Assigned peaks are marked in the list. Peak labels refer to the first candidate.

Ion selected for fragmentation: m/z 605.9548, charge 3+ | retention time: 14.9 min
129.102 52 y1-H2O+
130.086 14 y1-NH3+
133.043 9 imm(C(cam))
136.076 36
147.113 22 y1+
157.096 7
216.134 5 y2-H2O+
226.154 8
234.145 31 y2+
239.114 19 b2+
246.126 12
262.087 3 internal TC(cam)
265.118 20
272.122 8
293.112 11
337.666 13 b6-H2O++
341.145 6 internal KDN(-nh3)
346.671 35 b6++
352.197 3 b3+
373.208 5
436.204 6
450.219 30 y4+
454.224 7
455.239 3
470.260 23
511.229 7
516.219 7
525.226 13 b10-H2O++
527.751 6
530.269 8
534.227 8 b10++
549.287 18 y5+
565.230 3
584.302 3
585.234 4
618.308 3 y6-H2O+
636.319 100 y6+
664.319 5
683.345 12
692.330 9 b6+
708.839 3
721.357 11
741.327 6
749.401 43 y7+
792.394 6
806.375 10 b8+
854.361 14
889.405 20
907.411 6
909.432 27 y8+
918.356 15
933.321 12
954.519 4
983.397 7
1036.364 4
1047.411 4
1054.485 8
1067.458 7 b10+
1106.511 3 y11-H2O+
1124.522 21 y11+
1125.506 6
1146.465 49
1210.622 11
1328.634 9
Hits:
* HTLKDN(-nh3)GGTC(cam)ISVSESK 70%
* something else 30%
Precursor neutral mass: 1814.843 Da

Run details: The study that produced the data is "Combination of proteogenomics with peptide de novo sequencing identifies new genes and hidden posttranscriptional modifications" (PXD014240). The origin of the sample is Sordaria macrospora. Sample conditions: strain: R19027 (wild type); genotype: wild type; genome: PRJNA391581; material: mycelium; time: 7 days; medium: BMM liquid medium; method: trypsin digestion, pH 8. Digested with trypsin.